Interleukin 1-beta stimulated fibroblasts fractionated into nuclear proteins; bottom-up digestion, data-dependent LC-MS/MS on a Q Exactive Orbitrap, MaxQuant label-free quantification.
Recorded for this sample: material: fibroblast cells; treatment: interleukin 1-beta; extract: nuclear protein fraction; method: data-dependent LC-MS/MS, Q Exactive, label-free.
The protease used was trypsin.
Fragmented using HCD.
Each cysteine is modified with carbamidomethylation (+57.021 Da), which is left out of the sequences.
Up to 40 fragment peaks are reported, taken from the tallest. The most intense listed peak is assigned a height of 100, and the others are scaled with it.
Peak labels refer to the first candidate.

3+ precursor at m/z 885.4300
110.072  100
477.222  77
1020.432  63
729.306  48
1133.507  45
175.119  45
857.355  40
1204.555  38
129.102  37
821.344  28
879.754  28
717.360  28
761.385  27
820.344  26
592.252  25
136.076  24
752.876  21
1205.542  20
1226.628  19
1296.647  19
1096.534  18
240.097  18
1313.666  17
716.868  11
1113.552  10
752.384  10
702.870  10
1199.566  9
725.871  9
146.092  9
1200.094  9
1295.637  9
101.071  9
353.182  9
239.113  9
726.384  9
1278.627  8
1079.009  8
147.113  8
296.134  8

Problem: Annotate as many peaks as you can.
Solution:
175.12	y(1)
477.22	y(4)
239.11	y(4)^2
592.25	y(5)
729.31	y(6)
857.36	y(7)
1020.43	y(8)
1133.51	y(9)
1204.56	y(10)
1079.01	y(18)^2
1199.57	y(20)^2
1113.55	b(9)
1226.63	b(10)
1313.67	b(11)
725.87	b(12)^2
761.39	b(13)^2
240.10	b(2)-17
353.18	b(3)-17
1096.53	b(9)-17
1295.64	b(11)-18
1296.65	b(11)-17
716.87	b(12)-18^2
717.36	b(12)-17^2
752.38	b(13)-18^2
752.88	b(13)-17^2
101.07	a(1)
879.75	parent-17^3
296.13	SHA internal
110.07	H immonium
136.08	Y immonium

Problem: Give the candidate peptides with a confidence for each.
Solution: QQLQTTRQELSHALYQHDAACR
ID confidence: 0.99

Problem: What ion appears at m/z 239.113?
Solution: Assignment for m/z 239.113: y(4)^2, i.e. the last 4 residues (AACR), charge 2+.

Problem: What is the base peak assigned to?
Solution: m/z 110.072 is assigned as H immonium, that is, the immonium ion of histidine.

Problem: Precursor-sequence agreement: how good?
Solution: Error -3.7 ppm vs. calculated m/z 885.4333.

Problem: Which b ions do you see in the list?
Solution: b9, b10, b11, b12 and b13.